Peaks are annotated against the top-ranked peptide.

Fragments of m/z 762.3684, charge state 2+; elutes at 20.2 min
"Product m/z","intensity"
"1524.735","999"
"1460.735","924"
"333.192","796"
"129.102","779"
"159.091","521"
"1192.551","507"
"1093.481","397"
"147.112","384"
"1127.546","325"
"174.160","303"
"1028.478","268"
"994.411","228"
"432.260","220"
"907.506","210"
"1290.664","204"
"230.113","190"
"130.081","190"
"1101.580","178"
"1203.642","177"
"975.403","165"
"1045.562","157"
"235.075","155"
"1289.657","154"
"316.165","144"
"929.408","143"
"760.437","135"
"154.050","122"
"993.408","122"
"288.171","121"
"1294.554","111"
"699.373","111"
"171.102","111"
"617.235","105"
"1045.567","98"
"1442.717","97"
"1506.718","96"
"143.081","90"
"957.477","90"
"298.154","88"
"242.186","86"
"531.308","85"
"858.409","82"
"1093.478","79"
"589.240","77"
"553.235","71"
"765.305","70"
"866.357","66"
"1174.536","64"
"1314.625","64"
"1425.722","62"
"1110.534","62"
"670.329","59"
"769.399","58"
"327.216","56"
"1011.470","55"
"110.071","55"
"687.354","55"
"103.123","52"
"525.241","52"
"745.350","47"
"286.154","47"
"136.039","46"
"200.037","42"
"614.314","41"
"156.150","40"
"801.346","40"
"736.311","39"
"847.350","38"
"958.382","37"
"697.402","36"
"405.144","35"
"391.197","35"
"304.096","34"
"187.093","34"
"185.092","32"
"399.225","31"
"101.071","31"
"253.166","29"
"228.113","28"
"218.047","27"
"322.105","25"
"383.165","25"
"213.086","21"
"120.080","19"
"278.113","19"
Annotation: y1 +K (147.112), y2 +W (333.192), y3 +V (432.260), y6 +TQV (760.437), y7 +F (907.506), y9 +GH (1101.580), y11 +ST (1289.657), b2 +SM[Oxidation] (235.075), b3 +S (322.105), b6 +TGH (617.235), b9 +FTQ (993.408), y1-H2O (129.102), y2-NH3 (316.165), b3-H2O (304.096), b4-H2O (405.144), b6-CH4SO (553.235), b8-H2O (847.350), b9-CH4SO (929.408), b9-H2O (975.403), b10-CH4SO (1028.478), b11-CH4SO (1127.546), a6 (589.240), internal STGH (383.165), imm(Q) (101.071), imm(H) (110.071), imm(F) (120.080), imm(W) (159.091), y11 M+1 (1290.664)
Candidate peptides:
1) SM[Oxidation]STGHFTQVVWK | confident, 99%
Mods: oxidation on M2
Chemical formula: C68H102N18O20S
Calculated mass: 1522.7238 Da
Mass error: -1.1 ppm
Explained intensity: 44%
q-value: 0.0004
Observed mass: 1522.722 Da
Specificity: one end was not made by the enzyme
Residues whose order the peaks leave open: S1-M2, G5-H6, T8-Q9

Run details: Proteins were digested with trypsin.